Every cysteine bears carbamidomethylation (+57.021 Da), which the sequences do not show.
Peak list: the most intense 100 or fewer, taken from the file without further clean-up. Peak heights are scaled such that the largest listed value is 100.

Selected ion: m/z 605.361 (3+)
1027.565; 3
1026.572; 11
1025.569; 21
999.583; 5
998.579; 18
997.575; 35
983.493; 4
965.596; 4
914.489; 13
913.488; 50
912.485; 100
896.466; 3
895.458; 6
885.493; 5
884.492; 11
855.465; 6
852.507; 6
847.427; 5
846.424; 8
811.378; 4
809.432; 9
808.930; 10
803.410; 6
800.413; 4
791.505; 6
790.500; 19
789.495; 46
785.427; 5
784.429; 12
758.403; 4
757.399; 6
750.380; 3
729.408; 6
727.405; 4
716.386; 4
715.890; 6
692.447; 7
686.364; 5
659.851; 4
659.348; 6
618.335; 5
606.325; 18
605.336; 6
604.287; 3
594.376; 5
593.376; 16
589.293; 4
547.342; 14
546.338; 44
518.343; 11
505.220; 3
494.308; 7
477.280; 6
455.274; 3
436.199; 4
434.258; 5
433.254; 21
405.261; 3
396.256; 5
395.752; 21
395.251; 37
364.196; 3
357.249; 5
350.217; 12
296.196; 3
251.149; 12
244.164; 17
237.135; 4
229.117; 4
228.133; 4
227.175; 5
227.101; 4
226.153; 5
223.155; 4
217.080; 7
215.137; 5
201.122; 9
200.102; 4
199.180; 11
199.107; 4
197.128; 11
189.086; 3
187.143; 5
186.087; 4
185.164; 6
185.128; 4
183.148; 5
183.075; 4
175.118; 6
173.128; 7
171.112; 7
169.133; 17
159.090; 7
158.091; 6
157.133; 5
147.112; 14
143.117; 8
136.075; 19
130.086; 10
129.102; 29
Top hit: NALRLSEAGIPVVHLPK (prob. 99%)
Formula: C82H140N24O22 | Calculated mass: 1813.0574 Da | Intensity explained: 66% | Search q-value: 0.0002 | Observed mass: 1813.061 Da
Peak identities: 129.102 y1-H2O; 130.086 y1-NH3; 147.112 y1; 158.091 a2; 186.087 b2; 226.153 y2-H2O; 244.164 y2; 296.196 int. PVV; 350.217 int. VHL; 357.249 y3; 395.251 y7²⁺; 395.752 y7²⁺ 13C; 396.256 y7²⁺ 13C2; 433.254 int. PVVH; 434.258 int. PVVH 13C; 455.274 b4; 477.280 y4-NH3; 494.308 y4; 546.338 int. PVVHL; 547.342 int. PVVHL 13C; 593.376 y5; 594.376 y5 13C; 692.447 y6; 729.408 b14²⁺; 784.429 b7; 785.427 b7 13C; 789.495 y7; 790.500 y7 13C; 791.505 y7 13C2; 855.465 b8; 884.492 a9; 885.493 a9 13C; 895.458 b9-NH3; 896.466 b9-NH3 13C; 912.485 b9; 913.488 b9 13C; 914.489 b9 13C2; 997.575 a10; 998.579 a10 13C; 999.583 a10 13C2; 1025.569 b10; 1026.572 b10 13C

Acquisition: Recorded for this sample: organism: Homo sapiens; material: dental calculus (archaeological). Proteins were proteolysed with trypsin. Acquisition: HCD on Q Exactive Plus.